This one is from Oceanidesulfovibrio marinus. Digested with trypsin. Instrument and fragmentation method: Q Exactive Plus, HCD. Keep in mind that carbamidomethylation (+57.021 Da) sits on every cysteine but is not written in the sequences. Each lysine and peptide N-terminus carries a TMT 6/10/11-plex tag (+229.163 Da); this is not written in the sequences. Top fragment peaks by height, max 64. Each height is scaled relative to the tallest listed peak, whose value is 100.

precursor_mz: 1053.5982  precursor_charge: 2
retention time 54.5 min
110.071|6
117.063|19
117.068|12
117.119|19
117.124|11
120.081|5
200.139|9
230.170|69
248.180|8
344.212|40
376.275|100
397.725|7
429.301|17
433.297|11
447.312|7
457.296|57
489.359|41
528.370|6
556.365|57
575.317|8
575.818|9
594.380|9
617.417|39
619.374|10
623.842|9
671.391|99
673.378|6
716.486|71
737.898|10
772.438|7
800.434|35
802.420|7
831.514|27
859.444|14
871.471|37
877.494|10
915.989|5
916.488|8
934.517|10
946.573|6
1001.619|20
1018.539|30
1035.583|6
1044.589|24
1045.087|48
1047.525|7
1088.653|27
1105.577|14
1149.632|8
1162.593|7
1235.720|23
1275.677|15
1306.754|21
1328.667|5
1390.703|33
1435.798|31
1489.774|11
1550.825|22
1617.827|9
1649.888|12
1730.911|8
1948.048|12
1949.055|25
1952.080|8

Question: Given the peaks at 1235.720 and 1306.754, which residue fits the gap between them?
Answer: Gap 71.034: alanine (A), residue mass 71.037.

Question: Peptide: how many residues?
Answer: 15 residues.

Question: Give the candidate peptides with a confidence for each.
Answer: NLVDEAFSGIDVQLK (0.99)

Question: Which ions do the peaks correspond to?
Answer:
120.08 F immonium
230.17 cleaved tag
344.21 b1
376.28 y1
429.30 a2
457.30 b2
489.36 y2
528.37 a3
556.37 b3
617.42 y3
671.39 b4
716.49 y4
772.44 a5
800.43 b5
831.51 y5
871.47 b6
1001.62 y7
1018.54 b7
1044.59 p-H2O^2
1045.09 p-NH3^2
1088.65 y8
1105.58 b8
1162.59 b9
1235.72 y9
1275.68 b10
1306.75 y10
1390.70 b11
1435.80 y11
1489.77 b12
1550.83 y12
1617.83 b13
1649.89 y13
1730.91 b14

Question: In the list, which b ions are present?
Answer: b1, b2, b3, b4, b5, b6, b7, b8, b9, b10, b11, b12, b13 and b14.

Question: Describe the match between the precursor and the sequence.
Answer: Taking 1053.5960 as the calculated m/z, the error equals +2.1 ppm.

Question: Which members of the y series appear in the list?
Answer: y1, y2, y3, y4, y5, y7, y8, y9, y10, y11, y12 and y13.

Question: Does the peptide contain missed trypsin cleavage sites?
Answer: It has none.